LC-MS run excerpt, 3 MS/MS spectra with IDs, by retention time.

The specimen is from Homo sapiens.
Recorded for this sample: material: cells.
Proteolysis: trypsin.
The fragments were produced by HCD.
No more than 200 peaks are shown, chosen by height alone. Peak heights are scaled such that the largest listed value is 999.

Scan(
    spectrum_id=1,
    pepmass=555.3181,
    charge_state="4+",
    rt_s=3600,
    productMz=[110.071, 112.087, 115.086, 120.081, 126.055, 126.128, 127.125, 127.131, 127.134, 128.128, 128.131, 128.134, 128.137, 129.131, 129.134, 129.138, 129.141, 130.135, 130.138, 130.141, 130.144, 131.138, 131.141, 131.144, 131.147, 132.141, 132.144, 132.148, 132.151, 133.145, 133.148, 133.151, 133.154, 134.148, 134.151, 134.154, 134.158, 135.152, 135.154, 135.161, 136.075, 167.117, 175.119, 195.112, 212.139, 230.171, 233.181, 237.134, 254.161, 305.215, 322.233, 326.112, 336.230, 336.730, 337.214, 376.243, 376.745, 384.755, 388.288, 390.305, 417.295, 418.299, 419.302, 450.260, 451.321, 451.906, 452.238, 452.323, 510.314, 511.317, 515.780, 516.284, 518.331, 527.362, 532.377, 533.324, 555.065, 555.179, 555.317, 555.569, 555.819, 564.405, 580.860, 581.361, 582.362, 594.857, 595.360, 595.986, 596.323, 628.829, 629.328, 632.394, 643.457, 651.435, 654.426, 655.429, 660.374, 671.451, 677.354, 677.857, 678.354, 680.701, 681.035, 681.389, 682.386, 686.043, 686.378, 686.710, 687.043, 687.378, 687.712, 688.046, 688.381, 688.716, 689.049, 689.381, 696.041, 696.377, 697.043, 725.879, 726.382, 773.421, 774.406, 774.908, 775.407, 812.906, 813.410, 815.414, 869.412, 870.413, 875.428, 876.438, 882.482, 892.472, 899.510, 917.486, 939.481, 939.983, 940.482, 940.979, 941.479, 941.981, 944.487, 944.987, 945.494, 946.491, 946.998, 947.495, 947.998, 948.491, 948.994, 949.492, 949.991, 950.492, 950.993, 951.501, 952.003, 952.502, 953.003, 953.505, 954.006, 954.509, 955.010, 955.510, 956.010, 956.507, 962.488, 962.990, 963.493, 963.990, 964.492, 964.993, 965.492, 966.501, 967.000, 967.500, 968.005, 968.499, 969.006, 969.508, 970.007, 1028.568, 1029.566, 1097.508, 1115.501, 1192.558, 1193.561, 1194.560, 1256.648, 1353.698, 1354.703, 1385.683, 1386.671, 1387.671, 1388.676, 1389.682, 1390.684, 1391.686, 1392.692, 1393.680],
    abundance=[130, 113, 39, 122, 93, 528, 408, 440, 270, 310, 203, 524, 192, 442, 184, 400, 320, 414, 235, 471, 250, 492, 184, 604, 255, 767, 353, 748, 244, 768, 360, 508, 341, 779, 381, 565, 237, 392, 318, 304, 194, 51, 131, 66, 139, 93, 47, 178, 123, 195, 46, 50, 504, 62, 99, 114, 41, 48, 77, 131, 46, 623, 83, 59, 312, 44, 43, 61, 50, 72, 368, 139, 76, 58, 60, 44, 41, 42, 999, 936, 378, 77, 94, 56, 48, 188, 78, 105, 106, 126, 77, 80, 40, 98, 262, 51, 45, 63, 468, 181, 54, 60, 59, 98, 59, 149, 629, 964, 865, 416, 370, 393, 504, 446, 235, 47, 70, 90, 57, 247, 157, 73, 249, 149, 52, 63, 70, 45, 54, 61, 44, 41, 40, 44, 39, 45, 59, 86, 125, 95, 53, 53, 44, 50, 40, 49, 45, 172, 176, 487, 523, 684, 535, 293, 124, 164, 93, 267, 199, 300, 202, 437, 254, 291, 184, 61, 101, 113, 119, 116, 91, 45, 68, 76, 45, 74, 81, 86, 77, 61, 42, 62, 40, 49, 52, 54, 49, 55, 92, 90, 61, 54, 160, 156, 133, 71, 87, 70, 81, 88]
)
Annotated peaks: 451.321 -> y1, 564.405 -> y2, 651.435 -> y3, 899.510 -> y5, 450.260 -> y5²⁺, 515.780 -> y6²⁺, 1256.648 -> y8, 628.829 -> y8²⁺, 1353.698 -> y9, 677.354 -> y9²⁺, 725.879 -> y10²⁺, 774.406 -> y11²⁺, 418.299 -> b1, 671.451 -> b3, 336.230 -> b3²⁺, 384.755 -> b4²⁺, 594.857 -> b8²⁺, 660.374 -> b9²⁺, 882.482 -> y5-NH3, 892.472 -> y13-NH3²⁺, 654.426 -> b3-NH3, 376.243 -> b4-NH3²⁺, 390.305 -> a1, 643.457 -> a3, 555.317 -> precursor⁴⁺, 112.087 -> immonium R-NH3, 305.215 -> intact tag, 126.128 -> reporter, 127.125 -> reporter, 127.131 -> reporter, 127.134 -> reporter, 128.128 -> reporter, 128.131 -> reporter, 128.134 -> reporter, 128.137 -> reporter, 129.131 -> reporter, 129.134 -> reporter, 129.138 -> reporter, 129.141 -> reporter, 130.135 -> reporter, 130.138 -> reporter, 130.141 -> reporter, 130.144 -> reporter, 131.138 -> reporter, 131.141 -> reporter, 131.144 -> reporter, 131.147 -> reporter, 132.141 -> reporter, 132.144 -> reporter, 132.148 -> reporter, 132.151 -> reporter, 133.145 -> reporter, 133.148 -> reporter, 133.151 -> reporter, 133.154 -> reporter, 134.148 -> reporter, 134.151 -> reporter, 134.154 -> reporter, 134.158 -> reporter, 135.152 -> reporter, 135.154 -> reporter, 135.161 -> reporter, 336.730 -> b3²⁺+i, 376.745 -> b4-NH3²⁺+i, 419.302 -> b1+i, 452.323 -> y1+i, 516.284 -> y6²⁺+i, 555.569 -> precursor⁴⁺+i, 555.819 -> precursor⁴⁺+2i, 595.360 -> b8²⁺+i, 629.328 -> y8²⁺+i, 655.429 -> b3-NH3+i, 677.857 -> y9²⁺+i, 678.354 -> y9²⁺+2i, 726.382 -> y10²⁺+i, 774.908 -> y11²⁺+i, 775.407 -> y11²⁺+2i, 1354.703 -> y9+i
Match: [TMTpro]-LPRPPPPEMPESLK[TMTpro] and a sodium ion in place of a proton (+21.982 Da), position not fixed by the fragments
Estimated confidence: 0.90
Taxon: Homo sapiens

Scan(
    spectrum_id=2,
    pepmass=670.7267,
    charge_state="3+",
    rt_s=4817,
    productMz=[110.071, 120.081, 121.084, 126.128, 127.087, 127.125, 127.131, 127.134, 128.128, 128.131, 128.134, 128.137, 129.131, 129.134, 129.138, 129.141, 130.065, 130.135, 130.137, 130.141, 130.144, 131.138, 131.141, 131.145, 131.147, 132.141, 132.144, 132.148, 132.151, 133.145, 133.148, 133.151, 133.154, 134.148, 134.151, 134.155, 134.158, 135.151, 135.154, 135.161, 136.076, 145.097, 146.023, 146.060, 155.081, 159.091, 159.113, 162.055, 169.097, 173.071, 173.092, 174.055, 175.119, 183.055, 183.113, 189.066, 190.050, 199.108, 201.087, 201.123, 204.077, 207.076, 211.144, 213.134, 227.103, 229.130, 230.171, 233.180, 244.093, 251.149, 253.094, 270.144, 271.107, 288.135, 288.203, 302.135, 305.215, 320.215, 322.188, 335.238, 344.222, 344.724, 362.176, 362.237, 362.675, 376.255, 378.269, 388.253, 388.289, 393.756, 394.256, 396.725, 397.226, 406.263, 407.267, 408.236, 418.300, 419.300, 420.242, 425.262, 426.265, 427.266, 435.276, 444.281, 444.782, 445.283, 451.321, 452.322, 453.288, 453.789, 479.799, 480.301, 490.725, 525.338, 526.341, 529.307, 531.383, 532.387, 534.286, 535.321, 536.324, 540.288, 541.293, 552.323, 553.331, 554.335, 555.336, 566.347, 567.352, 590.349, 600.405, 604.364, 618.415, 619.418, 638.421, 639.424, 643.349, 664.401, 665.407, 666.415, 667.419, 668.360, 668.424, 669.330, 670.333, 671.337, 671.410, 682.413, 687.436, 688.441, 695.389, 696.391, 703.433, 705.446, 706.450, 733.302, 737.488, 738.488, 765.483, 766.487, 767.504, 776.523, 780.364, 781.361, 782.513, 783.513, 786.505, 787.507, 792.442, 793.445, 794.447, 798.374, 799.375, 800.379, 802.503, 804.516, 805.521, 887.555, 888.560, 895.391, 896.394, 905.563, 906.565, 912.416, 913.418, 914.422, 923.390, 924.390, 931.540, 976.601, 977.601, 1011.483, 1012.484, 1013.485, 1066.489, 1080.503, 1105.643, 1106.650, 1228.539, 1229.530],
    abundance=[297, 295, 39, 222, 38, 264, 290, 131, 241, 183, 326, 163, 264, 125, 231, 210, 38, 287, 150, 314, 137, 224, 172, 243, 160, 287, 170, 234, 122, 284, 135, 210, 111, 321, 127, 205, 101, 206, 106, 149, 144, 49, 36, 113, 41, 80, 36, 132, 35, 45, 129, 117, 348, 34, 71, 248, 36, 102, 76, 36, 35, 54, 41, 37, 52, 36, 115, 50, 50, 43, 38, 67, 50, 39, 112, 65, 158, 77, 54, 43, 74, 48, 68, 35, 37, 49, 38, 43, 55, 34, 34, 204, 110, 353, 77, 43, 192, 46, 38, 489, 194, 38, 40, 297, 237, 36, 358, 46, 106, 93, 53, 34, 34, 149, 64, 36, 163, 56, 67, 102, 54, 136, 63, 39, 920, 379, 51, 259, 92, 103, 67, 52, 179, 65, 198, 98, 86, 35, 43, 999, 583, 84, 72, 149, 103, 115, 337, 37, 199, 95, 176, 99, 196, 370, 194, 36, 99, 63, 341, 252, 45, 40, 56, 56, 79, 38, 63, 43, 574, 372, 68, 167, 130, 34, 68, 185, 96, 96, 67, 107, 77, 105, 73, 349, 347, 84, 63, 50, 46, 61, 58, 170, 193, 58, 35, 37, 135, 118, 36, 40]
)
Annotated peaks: 451.321 -> y1, 566.347 -> y2, 695.389 -> y3, 792.442 -> y4, 396.725 -> y4²⁺, 418.300 -> b1, 531.383 -> b2, 618.415 -> b3, 705.446 -> b4, 804.516 -> b5, 905.563 -> b6, 976.601 -> b7, 1105.643 -> b8, 600.405 -> b3-H2O, 687.436 -> b4-H2O, 786.505 -> b5-H2O, 887.555 -> b6-H2O, 776.523 -> a5, 302.135 -> int TAE, 305.215 -> intact tag, 126.128 -> reporter, 127.125 -> reporter, 127.131 -> reporter, 127.134 -> reporter, 128.128 -> reporter, 128.131 -> reporter, 128.134 -> reporter, 128.137 -> reporter, 129.131 -> reporter, 129.134 -> reporter, 129.138 -> reporter, 129.141 -> reporter, 130.135 -> reporter, 130.137 -> reporter, 130.141 -> reporter, 130.144 -> reporter, 131.138 -> reporter, 131.141 -> reporter, 131.145 -> reporter, 131.147 -> reporter, 132.141 -> reporter, 132.144 -> reporter, 132.148 -> reporter, 132.151 -> reporter, 133.145 -> reporter, 133.148 -> reporter, 133.151 -> reporter, 133.154 -> reporter, 134.148 -> reporter, 134.151 -> reporter, 134.155 -> reporter, 134.158 -> reporter, 135.151 -> reporter, 135.154 -> reporter, 135.161 -> reporter, 397.226 -> y4²⁺+i, 419.300 -> b1+i, 452.322 -> y1+i, 532.387 -> b2+i, 567.352 -> y2+i, 619.418 -> b3+i, 688.441 -> b4-H2O+i, 696.391 -> y3+i, 706.450 -> b4+i, 787.507 -> b5-H2O+i, 793.445 -> y4+i, 794.447 -> y4+2i, 805.521 -> b5+i, 888.560 -> b6-H2O+i, 906.565 -> b6+i, 977.601 -> b7+i, 1106.650 -> b8+i
Match: [TMTpro]-LLSSVTAELPEDK[TMTpro]
Estimated confidence: 0.99
Backbone bonds with an ion: 12 of 12 | Taxon: Homo sapiens | Residues whose order the peaks leave open: none

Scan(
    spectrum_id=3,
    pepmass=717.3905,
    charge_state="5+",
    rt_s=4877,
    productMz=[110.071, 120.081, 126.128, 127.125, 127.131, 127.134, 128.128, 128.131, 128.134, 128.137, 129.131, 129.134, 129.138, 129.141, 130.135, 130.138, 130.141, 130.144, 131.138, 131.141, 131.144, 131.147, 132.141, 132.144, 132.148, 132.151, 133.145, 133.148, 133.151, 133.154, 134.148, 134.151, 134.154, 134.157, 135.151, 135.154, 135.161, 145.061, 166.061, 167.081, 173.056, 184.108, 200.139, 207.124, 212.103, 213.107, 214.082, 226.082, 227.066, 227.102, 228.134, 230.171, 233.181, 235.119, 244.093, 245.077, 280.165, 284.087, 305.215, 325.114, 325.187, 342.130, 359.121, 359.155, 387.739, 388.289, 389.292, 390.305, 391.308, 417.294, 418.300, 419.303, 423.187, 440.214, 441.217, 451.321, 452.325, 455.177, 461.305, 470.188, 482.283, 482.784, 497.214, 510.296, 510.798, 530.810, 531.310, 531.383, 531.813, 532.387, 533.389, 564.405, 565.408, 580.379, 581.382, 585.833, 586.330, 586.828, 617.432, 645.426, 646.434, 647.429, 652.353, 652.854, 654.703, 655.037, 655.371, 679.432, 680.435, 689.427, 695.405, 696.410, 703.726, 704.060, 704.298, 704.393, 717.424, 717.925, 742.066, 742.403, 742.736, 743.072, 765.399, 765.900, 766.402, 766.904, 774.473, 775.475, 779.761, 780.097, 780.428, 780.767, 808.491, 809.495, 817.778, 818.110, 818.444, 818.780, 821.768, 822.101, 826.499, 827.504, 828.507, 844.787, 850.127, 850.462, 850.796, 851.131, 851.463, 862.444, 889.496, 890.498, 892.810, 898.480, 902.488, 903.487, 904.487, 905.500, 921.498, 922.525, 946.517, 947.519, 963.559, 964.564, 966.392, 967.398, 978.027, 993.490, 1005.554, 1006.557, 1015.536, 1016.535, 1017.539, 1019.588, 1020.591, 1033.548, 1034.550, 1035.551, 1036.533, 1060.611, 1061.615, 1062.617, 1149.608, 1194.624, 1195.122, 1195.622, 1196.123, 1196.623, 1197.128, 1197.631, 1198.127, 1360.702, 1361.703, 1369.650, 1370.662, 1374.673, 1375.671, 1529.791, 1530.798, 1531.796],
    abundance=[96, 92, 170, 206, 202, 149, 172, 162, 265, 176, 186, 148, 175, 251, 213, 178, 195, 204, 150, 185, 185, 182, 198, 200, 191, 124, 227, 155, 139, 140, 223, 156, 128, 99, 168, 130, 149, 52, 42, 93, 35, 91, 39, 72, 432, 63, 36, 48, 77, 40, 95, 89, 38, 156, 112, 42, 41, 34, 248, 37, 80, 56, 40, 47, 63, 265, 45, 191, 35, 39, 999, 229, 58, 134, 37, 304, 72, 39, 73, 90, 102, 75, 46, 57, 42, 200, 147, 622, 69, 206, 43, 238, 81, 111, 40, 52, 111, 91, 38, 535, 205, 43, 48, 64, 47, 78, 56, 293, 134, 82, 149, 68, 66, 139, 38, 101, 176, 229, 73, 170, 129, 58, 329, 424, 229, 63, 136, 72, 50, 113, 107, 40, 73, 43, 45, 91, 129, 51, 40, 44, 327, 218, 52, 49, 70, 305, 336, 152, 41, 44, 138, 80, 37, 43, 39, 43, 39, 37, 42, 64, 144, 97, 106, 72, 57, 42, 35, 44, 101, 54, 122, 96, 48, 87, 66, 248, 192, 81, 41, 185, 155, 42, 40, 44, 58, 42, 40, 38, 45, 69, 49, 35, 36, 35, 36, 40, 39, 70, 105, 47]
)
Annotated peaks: 451.321 -> y1, 564.405 -> y2, 679.432 -> y3, 826.499 -> y4, 963.559 -> y5, 482.283 -> y5²⁺, 1060.611 -> y6, 530.810 -> y6²⁺, 652.353 -> y8²⁺, 1529.791 -> y10, 765.399 -> y10²⁺, 654.703 -> y11³⁺, 703.726 -> y12³⁺, 742.066 -> y13³⁺, 779.761 -> y14³⁺, 817.778 -> y15³⁺, 850.127 -> y16³⁺, 418.300 -> b1, 531.383 -> b2, 645.426 -> b3, 774.473 -> b4, 889.496 -> b5, 946.517 -> b6, 1033.548 -> b7, 808.491 -> y4-H2O, 585.833 -> y7-H2O²⁺, 586.330 -> y7-NH3²⁺, 1015.536 -> b7-H2O, 390.305 -> a1, 617.432 -> a3, 1005.554 -> a7, 145.061 -> int GS, 173.056 -> int DG, 184.108 -> int PN-CO, 200.139 -> int LN-CO, 207.124 -> int PH-CO, 212.103 -> int PN, 226.082 -> int NE-H2O, 227.066 -> int ED-H2O, 227.102 -> int PE, 228.134 -> int LN, 235.119 -> int PH, 244.093 -> int NE, 245.077 -> int ED, 325.187 -> int PNL, 342.130 -> int PED, 359.121 -> int NED, 440.214 -> int PNLD, 470.188 -> int PEDQ, 497.214 -> int PHFD, 580.379 -> int FK[TMTpro], 695.405 -> int DFK[TMTpro], 704.298 -> int PEDQPH, 1019.588 -> int PNLDFK[TMTpro], 110.071 -> immonium H, 120.081 -> immonium F, 305.215 -> intact tag, 126.128 -> reporter, 127.125 -> reporter, 127.131 -> reporter, 127.134 -> reporter, 128.128 -> reporter, 128.131 -> reporter, 128.134 -> reporter, 128.137 -> reporter, 129.131 -> reporter, 129.134 -> reporter, 129.138 -> reporter, 129.141 -> reporter, 130.135 -> reporter, 130.138 -> reporter, 130.141 -> reporter, 130.144 -> reporter, 131.138 -> reporter, 131.141 -> reporter, 131.144 -> reporter, 131.147 -> reporter, 132.141 -> reporter, 132.144 -> reporter, 132.148 -> reporter, 132.151 -> reporter, 133.145 -> reporter, 133.148 -> reporter, 133.151 -> reporter, 133.154 -> reporter, 134.148 -> reporter, 134.151 -> reporter, 134.154 -> reporter, 134.157 -> reporter, 135.151 -> reporter, 135.154 -> reporter, 135.161 -> reporter, 213.107 -> int PN+i, 391.308 -> a1+i, 419.303 -> b1+i, 441.217 -> int PNLD+i, 452.325 -> y1+i, 482.784 -> y5²⁺+i, 531.310 -> y6²⁺+i, 531.813 -> y6²⁺+2i, 532.387 -> b2+i, 533.389 -> b2+2i, 565.408 -> y2+i, 581.382 -> int FK[TMTpro]+i, 586.828 -> y7-NH3²⁺+i, 646.434 -> b3+i, 652.854 -> y8²⁺+i, 655.037 -> y11³⁺+i, 655.371 -> y11³⁺+2i, 680.435 -> y3+i, 696.410 -> int DFK[TMTpro]+i, 704.060 -> y12³⁺+i, 704.393 -> y12³⁺+2i, 742.403 -> y13³⁺+i, 742.736 -> y13³⁺+2i, 743.072 -> y13³⁺+3i, 765.900 -> y10²⁺+i, 766.402 -> y10²⁺+2i, 766.904 -> y10²⁺+3i, 775.475 -> b4+i, 780.097 -> y14³⁺+i, 780.428 -> y14³⁺+2i, 780.767 -> y14³⁺+3i, 809.495 -> y4-H2O+i, 818.110 -> y15³⁺+i, 818.444 -> y15³⁺+2i, 818.780 -> y15³⁺+3i, 827.504 -> y4+i, 828.507 -> y4+2i, 850.462 -> y16³⁺+i, 850.796 -> y16³⁺+2i, 851.131 -> y16³⁺+3i, 890.498 -> b5+i, 947.519 -> b6+i, 964.564 -> y5+i, 1006.557 -> a7+i, 1016.535 -> b7-H2O+i, 1017.539 -> b7-H2O+2i, 1020.591 -> int PNLDFK[TMTpro]+i, 1034.550 -> b7+i, 1035.551 -> b7+2i, 1061.615 -> y6+i, 1062.617 -> y6+2i, 1530.798 -> y10+i, 1531.796 -> y10+2i
Match: [TMTpro]-ILNEDGSPNLDFK[TMTpro]PEDQPHFDIK[TMTpro] isolated at M+2
Estimated confidence: 0.98
Backbone bonds with an ion: 20 of 22 | Taxon: Homo sapiens | Residues whose order the peaks leave open: P14-E15, D16-Q17